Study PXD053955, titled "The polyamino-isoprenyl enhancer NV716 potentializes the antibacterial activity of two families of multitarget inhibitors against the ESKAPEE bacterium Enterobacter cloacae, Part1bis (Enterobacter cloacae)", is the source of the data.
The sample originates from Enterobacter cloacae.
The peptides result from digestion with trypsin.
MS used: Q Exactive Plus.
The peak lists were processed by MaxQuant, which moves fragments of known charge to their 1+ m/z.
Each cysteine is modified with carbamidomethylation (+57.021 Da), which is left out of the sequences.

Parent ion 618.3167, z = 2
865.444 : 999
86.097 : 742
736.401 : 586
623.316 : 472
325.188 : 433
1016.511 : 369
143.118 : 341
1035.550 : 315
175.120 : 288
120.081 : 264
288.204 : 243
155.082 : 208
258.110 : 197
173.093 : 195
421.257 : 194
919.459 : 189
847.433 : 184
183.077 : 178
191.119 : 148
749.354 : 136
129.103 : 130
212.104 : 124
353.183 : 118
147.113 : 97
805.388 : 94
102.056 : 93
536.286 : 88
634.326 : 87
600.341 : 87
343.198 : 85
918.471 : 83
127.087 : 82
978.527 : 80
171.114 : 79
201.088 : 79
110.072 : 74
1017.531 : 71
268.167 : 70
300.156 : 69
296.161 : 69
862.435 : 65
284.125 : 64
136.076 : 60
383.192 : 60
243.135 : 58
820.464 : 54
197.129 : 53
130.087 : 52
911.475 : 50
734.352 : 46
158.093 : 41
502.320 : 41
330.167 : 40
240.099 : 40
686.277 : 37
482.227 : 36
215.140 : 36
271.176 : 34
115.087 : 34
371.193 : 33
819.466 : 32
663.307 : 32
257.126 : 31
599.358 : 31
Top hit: EAGIELSDFVR
Posterior probability: 0.99
PTMs: none | Elemental formula: C54H86N14O19 | Mass error: -0.4 ppm | Explained intensity: 63% | Bonds covered: 8 of 10 | From protein: NH(3)-dependent NAD(+) synthetase (nadE, A0A7H8ULC2) | Residues: 124-134 | Protein's organism: Enterobacter cloacae | Observed mass: 1234.619 Da
Marked peaks: 175.120 y1 | 421.257 y3 | 536.286 y4 | 623.316 y5 | 736.401 y6 | 865.444 y7 | 978.527 y8 | 1035.550 y9 | 201.088 b2 | 258.110 b3 | 371.193 b4 | 158.093 y1-NH3 | 847.433 y7-H2O | 1017.531 y9-H2O | 183.077 b2-H2O | 240.099 b3-H2O | 353.183 b4-H2O | 482.227 b5-H2O | 102.056 a1 | 173.093 a2 | 343.198 a4 | 143.118 GI-CO internal | 171.114 GI internal | 215.140 IE-CO internal | 243.135 IE internal | 300.156 GIE internal | 330.167 ELS internal | 86.097 Imm-L/I | 120.081 Imm-F